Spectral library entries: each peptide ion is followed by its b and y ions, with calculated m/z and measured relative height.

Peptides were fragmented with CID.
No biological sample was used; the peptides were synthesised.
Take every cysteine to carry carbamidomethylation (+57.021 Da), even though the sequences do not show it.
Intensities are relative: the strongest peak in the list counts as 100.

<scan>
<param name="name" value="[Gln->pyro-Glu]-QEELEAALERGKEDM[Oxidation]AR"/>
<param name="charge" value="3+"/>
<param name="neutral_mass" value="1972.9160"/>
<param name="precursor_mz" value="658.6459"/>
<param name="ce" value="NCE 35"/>
<mz_values>637.261 681.843 646.325 746.365 610.806 370.124 802.907 683.288 483.209 733.860 612.251 241.082 489.743 791.373 554.264 393.191 754.325 822.377 508.218 765.356 867.409 576.780 605.291 864.891 900.409 1152.553</mz_values>
<intensity_values>100 85 51 36 31 18 18 17 14 13 12 10 10 9 8 5 5 5 4 4 4 2 2 2 1 1</intensity_values>
<ann>"y5" "y12^2+" "y11^2+" "y13^2+" "y10^2+" "b3" "y14^2+" "b6" "b4" "b13^2+" "b5" "b2" "y8^2+" "b14^2+" "y9^2+" "y3" "b7" "y7" "y4" "y6" "b8" "b10^2+" "b11^2+" "b15^2+" "b16^2+" "b10"</ann>
</scan>

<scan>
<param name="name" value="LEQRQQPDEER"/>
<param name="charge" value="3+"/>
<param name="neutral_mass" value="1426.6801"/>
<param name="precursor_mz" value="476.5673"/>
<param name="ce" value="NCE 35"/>
<mz_values>593.284 645.284 392.209 323.146 243.134 657.805 529.255 783.411 304.162 433.204 328.180 562.770 548.231 655.352 264.150 371.193 440.735 498.249 527.294 627.291 773.342 152.584 175.119</mz_values>
<intensity_values>100 67 44 27 23 17 12 11 8 7 6 6 4 4 2 2 2 2 2 2 2 1 1</intensity_values>
<ann>"y9^2+" "y5" "b6^2+" "y5^2+" "b2" "y10^2+" "y8^2+" "b6" "y2" "y3" "b5^2+" "b9^2+" "y4" "b5" "b4^2+" "b3" "b7^2+" "b8^2+" "b4" "b10^2+" "y6" "y2^2+" "y1"</ann>
</scan>

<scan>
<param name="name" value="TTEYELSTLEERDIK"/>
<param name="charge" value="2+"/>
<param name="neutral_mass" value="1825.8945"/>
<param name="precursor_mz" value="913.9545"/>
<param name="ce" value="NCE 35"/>
<mz_values>1567.712 1090.574 1203.658 1003.542 748.386 789.410 1680.796 660.367 812.907 902.494 531.325 1332.701 824.367 863.431 1452.685 1495.764 260.197 737.335 624.251 784.360 1624.807 375.224 495.209 726.846 840.902 1038.499 1167.542 1296.584 332.145 602.333 666.854 925.415</mz_values>
<intensity_values>100 58 37 29 25 24 24 21 20 18 16 16 7 7 7 7 6 6 5 5 4 3 3 3 3 3 3 3 2 2 2 1</intensity_values>
<ann>"b13" "y9" "y10" "y8" "y12^2+" "y6" "b14" "y5" "y13^2+" "y7" "y4" "y11" "b7" "y14^2+" "b12" "y12" "y2" "b6" "b5" "b13^2+" "y13" "y3" "b4" "b12^2+" "b14^2+" "b9" "b10" "b11" "b3" "y10^2+" "y11^2+" "b8"</ann>
</scan>

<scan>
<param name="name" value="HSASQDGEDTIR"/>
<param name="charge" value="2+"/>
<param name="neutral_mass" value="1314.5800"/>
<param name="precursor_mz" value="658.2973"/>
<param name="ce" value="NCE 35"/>
<mz_values>1091.496 690.342 626.253 1020.459 1178.528 389.251 927.344 225.098 805.369 504.278 812.317 933.427 1141.476 511.226 514.699 296.135 633.320 383.167 589.768 288.203 345.674 510.733 683.274 1028.392 313.630 464.176</mz_values>
<intensity_values>100 85 61 52 46 41 38 33 29 16 11 11 10 9 7 6 6 5 4 3 2 2 2 2 1 1</intensity_values>
<ann>"y10" "y6" "b6" "y9" "y11" "y3" "b9" "b2" "y7" "y4" "b8" "y8" "b11" "b5" "b10^2+" "b3" "y5" "b4" "y11^2+" "y2" "y6^2+" "y9^2+" "b7" "b10" "b6^2+" "b9^2+"</ann>
</scan>

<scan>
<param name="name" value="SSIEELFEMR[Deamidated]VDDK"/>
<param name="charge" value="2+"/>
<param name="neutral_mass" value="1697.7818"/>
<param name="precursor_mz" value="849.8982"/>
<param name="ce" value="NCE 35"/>
<mz_values>1040.472 377.167 764.361 893.403 806.393 1322.630 476.235 659.325 1066.476 633.320 1153.556 1223.561 935.436 1282.598 762.866 546.241 1437.657 706.324 1411.641 262.140 417.198 1552.684 776.845 641.803 719.332 288.155 612.284 661.818 1524.725 577.282</mz_values>
<intensity_values>100 73 72 68 65 62 56 49 47 44 40 34 32 24 19 15 15 12 12 11 11 8 6 5 5 3 3 2 2 1</intensity_values>
<ann>"y8" "y3" "y6" "y7" "b7" "b11" "y4" "b6" "b9" "y5" "y9" "b10" "b8" "y10" "y12^2+" "b5" "b12" "y11^2+" "y11" "y2" "b4" "b13" "b13^2+" "y10^2+" "b12^2+" "b3" "b10^2+" "b11^2+" "y12" "y9^2+"</ann>
</scan>

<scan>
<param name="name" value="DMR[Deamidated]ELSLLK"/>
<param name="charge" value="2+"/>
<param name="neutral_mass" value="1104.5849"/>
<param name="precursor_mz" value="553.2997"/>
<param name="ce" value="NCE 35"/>
<mz_values>702.440 430.266 859.525 460.313 573.397 247.075 959.487 404.160 495.786 373.281 260.197 646.286 533.202 846.403 733.319 323.647 423.705 480.247</mz_values>
<intensity_values>100 69 55 50 33 28 28 22 20 18 17 16 15 7 6 3 2 2</intensity_values>
<ann>"y6" "y7^2+" "y7" "y4" "y5" "b2" "b8" "b3" "y8^2+" "y3" "y2" "b5" "b4" "b7" "b6" "b5^2+" "b7^2+" "b8^2+"</ann>
</scan>

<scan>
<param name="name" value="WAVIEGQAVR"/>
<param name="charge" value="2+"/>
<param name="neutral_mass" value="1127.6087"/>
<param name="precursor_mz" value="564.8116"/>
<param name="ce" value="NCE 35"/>
<mz_values>772.431 871.500 659.347 530.305 258.124 357.192 599.319 470.276 954.504 274.187 345.224 436.253 942.537 473.283 855.436 175.119 471.772 784.399 656.340</mz_values>
<intensity_values>100 74 70 61 51 49 19 18 9 8 8 7 7 6 6 5 4 4 3</intensity_values>
<ann>"y7" "y8" "y6" "y5" "b2" "b3" "b5" "b4" "b9" "y2" "y3" "y8^2+" "y9" "y4" "b8" "y1" "y9^2+" "b7" "b6"</ann>
</scan>

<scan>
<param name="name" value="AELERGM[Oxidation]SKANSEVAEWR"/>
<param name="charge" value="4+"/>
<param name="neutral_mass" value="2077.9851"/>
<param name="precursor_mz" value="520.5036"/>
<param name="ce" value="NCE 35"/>
<mz_values>626.976 710.330 561.278 473.889 759.865 506.912 660.346 490.241 201.087 361.198 589.281 330.677 281.143 531.254 669.990 795.383 546.267 573.605 314.171 509.753 602.293</mz_values>
<intensity_values>100 50 29 27 22 21 13 12 10 9 9 7 6 3 3 3 2 2 1 1 1</intensity_values>
<ann>"y16^3+" "b13^2+" "y4" "b13^3+" "b14^2+" "b14^3+" "y5" "y3" "b2" "y2" "y15^3+" "y5^2+" "y4^2+" "y9^2+" "y17^3+" "b15^2+" "y14^3+" "b16^3+" "b3" "b9^2+" "b11^2+"</ann>
</scan>

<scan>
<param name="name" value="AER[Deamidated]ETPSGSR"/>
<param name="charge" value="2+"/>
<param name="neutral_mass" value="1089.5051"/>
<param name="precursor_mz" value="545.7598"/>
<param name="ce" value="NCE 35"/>
<mz_values>503.257 445.720 733.348 604.305 487.215 588.262 201.087 358.172 510.241 319.172 890.433 406.204 458.704 772.347 916.401 262.151 302.656 367.177 415.188 175.119</mz_values>
<intensity_values>100 91 63 61 21 19 17 16 15 7 7 5 4 4 3 2 2 2 2 1</intensity_values>
<ann>"y5" "y8^2+" "y7" "y6" "b4" "b5" "b2" "b3" "y9^2+" "y3" "y8" "y4" "b9^2+" "b7" "b9" "y2" "y6^2+" "y7^2+" "b8^2+" "y1"</ann>
</scan>